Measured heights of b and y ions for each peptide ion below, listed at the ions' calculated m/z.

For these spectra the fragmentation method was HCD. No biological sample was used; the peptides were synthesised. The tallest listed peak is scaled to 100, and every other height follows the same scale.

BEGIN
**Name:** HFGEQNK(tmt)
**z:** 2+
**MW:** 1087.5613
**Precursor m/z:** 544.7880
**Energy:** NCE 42
m/z	intensidad	asignación
285.1346	100	b2
376.2757	37	y1
490.3187	43	y2
618.3773	22	y3
804.4413	75	y5
951.5097	26	y6
END

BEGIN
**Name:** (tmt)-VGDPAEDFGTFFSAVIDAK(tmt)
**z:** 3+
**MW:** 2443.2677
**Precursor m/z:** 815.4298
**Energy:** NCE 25
m/z	intensidad	asignación
376.2757	61	y1
423.2683	10	y6^2
447.3128	58	y2
501.2870	16	b3
540.3185	8	y8^2
562.3398	89	y3
675.4238	100	y4
774.4922	52	y5
798.4195	28	b6
845.5294	25	y6
913.4465	23	b7
932.5614	32	y7
1060.5149	12	b8
1079.6299	13	y8
1117.5364	8	b9
1218.5840	26	b10
1365.6525	13	b11
END

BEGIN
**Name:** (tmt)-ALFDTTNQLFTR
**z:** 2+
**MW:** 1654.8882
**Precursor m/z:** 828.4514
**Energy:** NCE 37
m/z	intensidad	asignación
175.1190	46	y1
276.1666	10	y2
301.2073	100	b1
414.2914	58	b2
423.2350	11	y3
536.3191	9	y4
561.3598	21	b3
664.3777	7	y5
676.3867	76	b4
777.4344	22	b5
778.4206	11	y6
878.4821	18	b6
879.4683	14	y7
980.5160	76	y8
992.5250	17	b7
1095.5430	22	y9
1120.5836	21	b8
1233.6677	8	b9
1242.6113	30	y10
1355.6954	25	y11
1380.7361	3	b10
END

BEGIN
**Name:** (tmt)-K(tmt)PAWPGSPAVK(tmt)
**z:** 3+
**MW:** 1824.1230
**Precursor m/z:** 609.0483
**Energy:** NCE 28
m/z	intensidad	asignación
294.2177	11	b1^2
322.2206	23	y4^2
365.7367	5	y5^2
376.2757	16	y1
378.2626	14	b3^2
442.7738	39	y7^2
471.3023	100	b4^2
475.3441	13	y2
519.8287	4	b5^2
535.8134	6	y8^2
546.3813	9	y3
548.3394	16	b6^2
587.4281	17	b1
591.8554	69	b7^2
619.8584	7	y10^2
643.4340	49	y4
675.9003	9	b9^2
725.4346	7	b10^2
730.4661	5	y5
755.5180	4	b3
787.4875	13	y6
884.5403	43	y7
941.5973	20	b4
1070.6196	2	y8
1182.7035	5	b7
1238.7095	5	y10
END

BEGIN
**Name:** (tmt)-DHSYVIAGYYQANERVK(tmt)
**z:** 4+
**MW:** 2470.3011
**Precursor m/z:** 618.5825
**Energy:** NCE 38
m/z	intensidad	asignación
241.6317	21	b2^2
285.1477	52	b3^2
316.2263	7	y3^2
345.1971	15	b1
366.6794	85	b4^2
376.2757	38	y1
380.7476	2	y4^2
416.2136	45	b5^2
437.7690	3	y5^2
472.7556	5	b6^2
475.3441	11	y2
482.2561	27	b2
537.3169	23	y7^2
569.2881	56	b3
618.8485	94	y8^2
631.4453	3	y3
700.3802	18	y9^2
728.8909	100	y10^2
732.3514	43	b4
764.4095	100	y11^2
820.9515	37	y12^2
831.4199	29	b5
870.4857	10	y13^2
944.5039	2	b6
1073.6265	4	y7
1236.6898	3	y8
END

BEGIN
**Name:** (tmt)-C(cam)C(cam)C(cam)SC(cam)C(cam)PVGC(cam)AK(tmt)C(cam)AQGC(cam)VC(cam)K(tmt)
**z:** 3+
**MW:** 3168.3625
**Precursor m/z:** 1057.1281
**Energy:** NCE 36
m/z	intensidad	asignación
376.2757	42	y1
390.2009	34	b1
536.3064	60	y2
550.2315	17	b2
635.3748	23	y3
710.2621	26	b3
784.9092	25	y9^2
795.4055	26	y4
797.2942	25	b4
820.4278	29	y10^2
852.4269	94	y5
900.4431	17	y11^2
928.9538	87	y12^2
957.3248	46	b5
978.4880	10	y13^2
979.9155	42	b12^2
980.4855	44	y6
1027.0144	58	y14^2
1059.9309	43	b13^2
1095.4495	21	b14^2
1107.0298	27	y15^2
1117.3555	100	b6
1159.4786	29	b15^2
1187.0450	21	y16^2
1187.9894	7	b16^2
1211.5532	62	y8
1230.5610	16	y17^2
1268.0048	22	b17^2
1310.5764	14	y18^2
1313.4767	59	b8
1317.5389	9	b18^2
1370.4982	24	b9
1390.5917	17	y19^2
1530.5288	17	b10
1568.8112	17	y9
1601.5659	13	b11
1856.9004	11	y12
END

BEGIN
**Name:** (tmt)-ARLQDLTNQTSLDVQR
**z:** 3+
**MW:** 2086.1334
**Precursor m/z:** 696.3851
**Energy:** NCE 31
m/z	intensidad	asignación
175.1190	24	y1
229.1579	4	b2^2
285.6999	1	b3^2
303.1775	5	y2
349.7292	4	b4^2
402.2459	62	y3
407.2426	85	b5^2
463.7847	10	b6^2
514.3085	15	b7^2
517.2729	11	y4
530.7727	2	y9^2
570.3925	1	b3
571.3300	24	b8^2
630.3569	9	y5
635.3593	39	b9^2
685.8831	23	b10^2
717.3890	31	y6
729.3991	17	b11^2
785.9412	6	b12^2
813.4780	8	b5
818.4366	39	y7
843.4547	100	b13^2
892.9888	12	b14^2
893.9739	3	y15^2
926.5621	4	b6
946.4952	15	y8
957.0181	13	b15^2
1027.6097	5	b7
1060.5382	16	y9
1141.6527	6	b8
1161.5858	10	y10
1269.7113	2	b9
1274.6699	26	y11
1389.6969	2	y12
1630.8395	1	y14
END

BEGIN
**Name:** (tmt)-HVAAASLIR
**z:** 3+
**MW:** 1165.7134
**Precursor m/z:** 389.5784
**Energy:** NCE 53
m/z	intensidad	asignación
175.1190	27	y1
184.1182	12	b1^2
233.6524	2	b2^2
288.2030	6	y2
367.2291	100	b1
401.2871	2	y3
466.2975	10	b2
488.3191	3	y4
537.3347	3	b3
559.3562	2	y5
END

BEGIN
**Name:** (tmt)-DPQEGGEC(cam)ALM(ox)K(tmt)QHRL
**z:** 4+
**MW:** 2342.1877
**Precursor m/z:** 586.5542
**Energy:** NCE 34
m/z	intensidad	asignación
132.1019	2	y1
288.2030	6	y2
345.1971	85	b1
390.9041	3	y7^3
425.2619	7	y3
442.2499	29	b2
455.7928	16	y5^2
467.9267	13	y9^3
529.3105	28	y6^2
529.9481	11	y11^3
548.9553	15	y12^3
553.3205	9	y4
570.3085	100	b3
585.8526	39	y7^2
621.3712	36	y8^2
699.3511	32	b4
701.3865	70	y9^2
756.3726	15	b5
765.9078	18	y10^2
794.4185	24	y11^2
813.3940	18	b6
822.9292	57	y12^2
887.4505	30	y13^2
942.4366	13	b7
END